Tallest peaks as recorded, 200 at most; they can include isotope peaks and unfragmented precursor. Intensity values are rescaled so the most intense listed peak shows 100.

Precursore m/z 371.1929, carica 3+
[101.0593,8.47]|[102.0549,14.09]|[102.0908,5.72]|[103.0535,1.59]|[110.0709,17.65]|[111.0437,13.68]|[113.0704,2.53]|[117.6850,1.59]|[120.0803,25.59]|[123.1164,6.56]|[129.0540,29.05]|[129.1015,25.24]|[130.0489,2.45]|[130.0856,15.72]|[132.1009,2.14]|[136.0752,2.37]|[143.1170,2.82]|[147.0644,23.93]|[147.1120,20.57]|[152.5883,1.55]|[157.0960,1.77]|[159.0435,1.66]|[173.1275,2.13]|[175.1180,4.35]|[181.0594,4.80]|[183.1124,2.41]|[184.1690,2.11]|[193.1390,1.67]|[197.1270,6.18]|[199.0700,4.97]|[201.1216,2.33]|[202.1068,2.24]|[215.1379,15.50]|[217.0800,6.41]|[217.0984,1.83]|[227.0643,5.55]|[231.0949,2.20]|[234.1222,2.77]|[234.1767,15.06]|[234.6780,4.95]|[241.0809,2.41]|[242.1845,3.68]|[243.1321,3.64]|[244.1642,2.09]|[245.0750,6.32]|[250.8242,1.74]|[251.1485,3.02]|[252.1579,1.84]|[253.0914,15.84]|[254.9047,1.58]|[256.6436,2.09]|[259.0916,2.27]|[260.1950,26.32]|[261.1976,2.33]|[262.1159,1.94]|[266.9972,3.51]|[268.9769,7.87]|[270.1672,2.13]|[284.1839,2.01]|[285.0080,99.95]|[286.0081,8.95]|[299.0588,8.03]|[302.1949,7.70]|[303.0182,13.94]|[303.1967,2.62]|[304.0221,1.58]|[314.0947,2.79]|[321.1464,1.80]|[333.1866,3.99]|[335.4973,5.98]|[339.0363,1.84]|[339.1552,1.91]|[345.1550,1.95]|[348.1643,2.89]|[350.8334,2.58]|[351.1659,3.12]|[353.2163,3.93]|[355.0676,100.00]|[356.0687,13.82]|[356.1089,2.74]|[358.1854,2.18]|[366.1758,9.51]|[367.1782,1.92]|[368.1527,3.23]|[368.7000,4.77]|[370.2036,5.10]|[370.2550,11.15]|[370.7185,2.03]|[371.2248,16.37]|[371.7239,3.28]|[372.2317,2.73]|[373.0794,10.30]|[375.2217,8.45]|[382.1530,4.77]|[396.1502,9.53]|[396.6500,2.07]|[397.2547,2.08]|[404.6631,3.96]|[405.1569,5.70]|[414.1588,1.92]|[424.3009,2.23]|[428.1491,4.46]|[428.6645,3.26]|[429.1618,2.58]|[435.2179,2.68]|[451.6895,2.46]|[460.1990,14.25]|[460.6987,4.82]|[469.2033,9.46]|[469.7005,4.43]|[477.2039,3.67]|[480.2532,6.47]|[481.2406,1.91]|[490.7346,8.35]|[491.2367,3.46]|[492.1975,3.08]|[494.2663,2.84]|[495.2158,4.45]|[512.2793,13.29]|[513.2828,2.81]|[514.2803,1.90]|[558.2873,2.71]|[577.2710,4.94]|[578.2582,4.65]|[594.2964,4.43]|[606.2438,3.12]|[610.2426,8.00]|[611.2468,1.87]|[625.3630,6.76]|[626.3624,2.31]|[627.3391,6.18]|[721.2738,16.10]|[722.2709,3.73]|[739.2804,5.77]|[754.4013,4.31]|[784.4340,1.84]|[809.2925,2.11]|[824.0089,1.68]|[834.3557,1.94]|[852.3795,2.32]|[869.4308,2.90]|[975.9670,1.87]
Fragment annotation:
y1 147.1120
y2 260.1950
y3 375.2217
y4 512.2793
y4 2+ 256.6436
y5 625.3630
y6 754.4013
y7 869.4308
y7 2+ 435.2179
b2 243.1321
y1-H2O 129.1015
y1-NH3 130.0856
y2-H2O 242.1845
y4-H2O 494.2663
y6-H2O 2+ 368.7000
y8-H2O 2+ 490.7346
b7-H2O 834.3557
a2 215.1379
imm(E) 102.0549
imm(H) 110.0709
y2 M+1 261.1976
y8-H2O 2+ M+1 491.2367
y4 M+1 513.2828
y5 M+1 626.3624
Hits:
1. LEDELHDLK: 0.99
Mods: none
Molecular formula: C48H78N12O18
Mass error: +1.0 ppm
Explained intensity: 21%
Source protein: Transcription elongation factor GreA (greA_1, A0ABZ0U6V8)
Protein's organism: Blautia producta
Neutral mass: 1110.557 Da
Residues the ladder does not order: L1-E2

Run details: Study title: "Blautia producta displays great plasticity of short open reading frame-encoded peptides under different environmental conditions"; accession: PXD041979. Taxonomy: Blautia producta ATCC 27340 = DSM 2950. The peptides come from proteins digested with trypsin. The fragments were produced by HCD.